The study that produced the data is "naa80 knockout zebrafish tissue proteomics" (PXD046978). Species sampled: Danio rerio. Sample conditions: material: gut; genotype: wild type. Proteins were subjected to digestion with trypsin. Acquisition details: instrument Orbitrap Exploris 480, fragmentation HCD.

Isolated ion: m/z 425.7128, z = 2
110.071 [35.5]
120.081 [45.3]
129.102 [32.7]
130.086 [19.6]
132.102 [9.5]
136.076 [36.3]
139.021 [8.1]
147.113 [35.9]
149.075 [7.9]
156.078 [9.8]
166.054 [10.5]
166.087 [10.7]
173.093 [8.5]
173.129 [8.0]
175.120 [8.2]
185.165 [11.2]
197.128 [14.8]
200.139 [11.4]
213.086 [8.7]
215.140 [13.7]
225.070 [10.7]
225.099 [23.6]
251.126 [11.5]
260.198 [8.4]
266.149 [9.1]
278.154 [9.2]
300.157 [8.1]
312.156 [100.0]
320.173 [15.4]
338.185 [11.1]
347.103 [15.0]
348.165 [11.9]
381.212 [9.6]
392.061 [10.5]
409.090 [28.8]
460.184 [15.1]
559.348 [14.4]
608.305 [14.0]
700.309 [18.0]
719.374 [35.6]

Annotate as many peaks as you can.
- 147.113: y1 +K
- 260.198: y2 +I
- 559.348: y5 +DAL
- 719.374: y6 +C[+57.0215]
- 129.102: y1-H2O
- 130.086: y1-NH3

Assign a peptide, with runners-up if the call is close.
MC[+57.0215]DALIK, 95%